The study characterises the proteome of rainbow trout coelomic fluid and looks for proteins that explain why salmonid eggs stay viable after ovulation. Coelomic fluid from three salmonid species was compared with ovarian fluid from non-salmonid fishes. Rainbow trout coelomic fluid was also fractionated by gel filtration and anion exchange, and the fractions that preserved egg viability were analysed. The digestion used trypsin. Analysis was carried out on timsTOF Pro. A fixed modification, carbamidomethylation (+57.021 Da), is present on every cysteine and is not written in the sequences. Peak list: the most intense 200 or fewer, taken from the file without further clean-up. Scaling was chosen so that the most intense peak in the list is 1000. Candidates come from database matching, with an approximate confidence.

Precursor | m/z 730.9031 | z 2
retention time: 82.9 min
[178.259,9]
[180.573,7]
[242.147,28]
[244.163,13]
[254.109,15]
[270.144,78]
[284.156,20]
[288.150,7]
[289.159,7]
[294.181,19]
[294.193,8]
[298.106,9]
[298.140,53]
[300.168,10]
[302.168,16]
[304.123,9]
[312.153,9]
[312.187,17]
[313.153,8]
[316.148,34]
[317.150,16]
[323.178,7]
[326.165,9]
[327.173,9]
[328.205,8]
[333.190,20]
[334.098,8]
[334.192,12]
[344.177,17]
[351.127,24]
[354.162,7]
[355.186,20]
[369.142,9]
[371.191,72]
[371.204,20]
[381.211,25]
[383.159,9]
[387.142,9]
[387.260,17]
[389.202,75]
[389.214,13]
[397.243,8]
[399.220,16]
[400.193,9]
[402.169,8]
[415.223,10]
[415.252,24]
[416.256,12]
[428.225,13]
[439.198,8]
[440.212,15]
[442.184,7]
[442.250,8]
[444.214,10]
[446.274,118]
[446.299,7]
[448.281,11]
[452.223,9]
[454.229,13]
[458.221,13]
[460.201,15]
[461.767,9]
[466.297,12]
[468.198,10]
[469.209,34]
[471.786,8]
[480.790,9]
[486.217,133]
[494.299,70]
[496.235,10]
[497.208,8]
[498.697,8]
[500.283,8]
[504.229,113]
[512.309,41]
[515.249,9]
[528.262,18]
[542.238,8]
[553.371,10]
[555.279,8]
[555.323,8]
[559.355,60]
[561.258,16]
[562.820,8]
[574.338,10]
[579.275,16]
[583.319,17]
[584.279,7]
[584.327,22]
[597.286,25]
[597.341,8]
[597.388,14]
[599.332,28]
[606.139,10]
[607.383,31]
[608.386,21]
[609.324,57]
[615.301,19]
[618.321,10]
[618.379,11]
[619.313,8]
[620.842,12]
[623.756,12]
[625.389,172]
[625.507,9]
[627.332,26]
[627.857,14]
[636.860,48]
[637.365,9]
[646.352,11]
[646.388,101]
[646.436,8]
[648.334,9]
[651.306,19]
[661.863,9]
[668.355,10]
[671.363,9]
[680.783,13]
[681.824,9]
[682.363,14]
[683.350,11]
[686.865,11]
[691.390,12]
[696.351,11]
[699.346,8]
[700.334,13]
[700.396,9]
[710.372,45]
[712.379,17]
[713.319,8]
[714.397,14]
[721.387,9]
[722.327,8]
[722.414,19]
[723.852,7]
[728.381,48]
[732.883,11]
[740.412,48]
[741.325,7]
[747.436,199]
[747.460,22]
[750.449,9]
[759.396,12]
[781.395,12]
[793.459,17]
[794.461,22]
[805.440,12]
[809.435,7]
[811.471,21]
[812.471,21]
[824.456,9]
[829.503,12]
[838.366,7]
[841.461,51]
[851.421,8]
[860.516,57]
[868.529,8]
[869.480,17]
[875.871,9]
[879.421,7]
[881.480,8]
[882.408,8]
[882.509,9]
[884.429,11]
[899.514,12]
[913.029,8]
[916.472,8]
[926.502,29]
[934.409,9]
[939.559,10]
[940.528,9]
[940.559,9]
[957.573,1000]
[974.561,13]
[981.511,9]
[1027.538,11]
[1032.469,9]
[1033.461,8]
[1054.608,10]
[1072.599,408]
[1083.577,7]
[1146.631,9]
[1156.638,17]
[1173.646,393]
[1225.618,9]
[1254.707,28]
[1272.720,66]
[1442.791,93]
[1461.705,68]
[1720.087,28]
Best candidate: STVTDPITSILWK - 99%
Modified residues: none
Calculated mass: 1459.7922 Da
Matched intensity: 60%
Backbone bonds with an ion: 10 of 12
Neutral mass: 1459.792 Da
Stretches of unproven order: S1-T2, W12-K13
Identified fragments:
333.190 → y2
446.274 → y3
559.355 → y4
646.388 → y5
747.436 → y6
860.516 → y7
957.573 → y8
1072.599 → y9
1173.646 → y10
1272.720 → y11
636.860 → y11(2+)
288.150 → b3
389.202 → b4
504.229 → b5
939.559 → y8-H2O
1254.707 → y11-H2O
627.857 → y11-H2O(2+)
270.144 → b3-H2O
371.191 → b4-H2O
486.217 → b5-H2O
696.351 → b7-H2O
884.429 → b9-H2O
298.140 → int VTD-H2O
300.168 → int LW
302.168 → int TVT
316.148 → int VTD
399.220 → int PITS
415.252 → int ITSI
500.283 → int SILW
512.309 → int PITSI
625.389 → int PITSIL
317.150 → int VTD 13C
416.256 → int ITSI 13C
637.365 → y11(2+) 13C
940.559 → y8-H2O 13C